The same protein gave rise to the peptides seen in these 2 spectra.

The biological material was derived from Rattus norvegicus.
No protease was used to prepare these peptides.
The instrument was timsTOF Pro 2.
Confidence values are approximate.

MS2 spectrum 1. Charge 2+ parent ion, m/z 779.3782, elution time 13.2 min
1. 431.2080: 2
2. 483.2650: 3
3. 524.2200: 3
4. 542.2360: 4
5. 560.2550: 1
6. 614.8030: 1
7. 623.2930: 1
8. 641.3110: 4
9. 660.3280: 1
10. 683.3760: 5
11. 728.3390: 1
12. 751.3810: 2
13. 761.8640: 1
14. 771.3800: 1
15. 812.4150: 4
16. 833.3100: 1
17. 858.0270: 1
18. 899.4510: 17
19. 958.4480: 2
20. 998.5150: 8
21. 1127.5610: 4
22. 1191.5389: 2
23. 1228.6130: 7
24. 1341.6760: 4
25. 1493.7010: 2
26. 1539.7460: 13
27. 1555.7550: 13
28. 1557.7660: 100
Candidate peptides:
1. ESLTEVSETVAQHK	almost certain
Labelled peaks:
mz,ion
1557.7660,parent
899.4510,y8
998.5150,y9
1228.6130,y11
683.3760,y6
1127.5610,y10
812.4150,y7
641.3110,b6-H2O
542.2360,b5-H2O
1341.6760,y12
483.2650,y4
958.4480,b9-H2O
431.2080,b4
614.8030,y11++
728.3390,b7-H2O
560.2550,b5

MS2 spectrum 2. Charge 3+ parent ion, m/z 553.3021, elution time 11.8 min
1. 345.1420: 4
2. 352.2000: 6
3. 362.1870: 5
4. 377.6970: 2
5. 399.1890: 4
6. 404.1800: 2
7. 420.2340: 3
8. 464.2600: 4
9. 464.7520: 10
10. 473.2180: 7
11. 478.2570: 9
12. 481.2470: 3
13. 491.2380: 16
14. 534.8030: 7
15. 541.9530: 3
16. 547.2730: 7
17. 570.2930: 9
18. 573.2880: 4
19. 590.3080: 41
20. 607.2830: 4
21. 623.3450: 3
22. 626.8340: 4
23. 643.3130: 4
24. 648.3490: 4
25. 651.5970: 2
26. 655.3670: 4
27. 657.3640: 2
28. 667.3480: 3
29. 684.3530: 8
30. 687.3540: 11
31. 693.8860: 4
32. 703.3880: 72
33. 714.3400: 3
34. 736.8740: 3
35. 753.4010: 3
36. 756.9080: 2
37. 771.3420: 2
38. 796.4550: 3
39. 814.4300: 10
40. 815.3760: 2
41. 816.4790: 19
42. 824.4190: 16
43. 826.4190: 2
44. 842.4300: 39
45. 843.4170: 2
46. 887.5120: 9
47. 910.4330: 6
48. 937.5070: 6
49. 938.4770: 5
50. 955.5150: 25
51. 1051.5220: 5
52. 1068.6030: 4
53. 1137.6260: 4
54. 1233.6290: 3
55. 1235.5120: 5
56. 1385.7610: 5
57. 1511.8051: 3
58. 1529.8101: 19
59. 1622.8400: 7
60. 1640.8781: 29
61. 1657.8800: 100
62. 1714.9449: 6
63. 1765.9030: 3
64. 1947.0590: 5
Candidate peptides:
1. KGSPKGESAILVENTK	almost certain
Labelled peaks:
mz,ion
1657.8800,parent
703.3880,y6
590.3080,y5
842.4300,b9
955.5150,b10
816.4790,y7
1529.8101,y15
824.4190,b9-H2O
491.2380,y4
814.4300,a9
478.2570,b10++
887.5120,y8
684.3530,b7
473.2180,y4-H2O
534.8030,b11++
937.5070,b10-H2O
352.2000,y6++
1385.7610,y13
938.4770,b10-NH3
573.2880,y5-NH3
1068.6030,b11
345.1420,int. ENT
736.8740,y14++
1511.8051,b15
753.4010,b8-H2O
667.3480,b7-NH3
377.6970,b8-NH3++
756.9080,y15-NH3++

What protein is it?
Reticulon-4 (Rtn4, Q9JK11).

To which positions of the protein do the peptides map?
KGSPKGESAILVENTK (293-308), ESLTEVSETVAQHK (746-759).

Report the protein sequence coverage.
Out of 1163 residues, 30; that is 3%.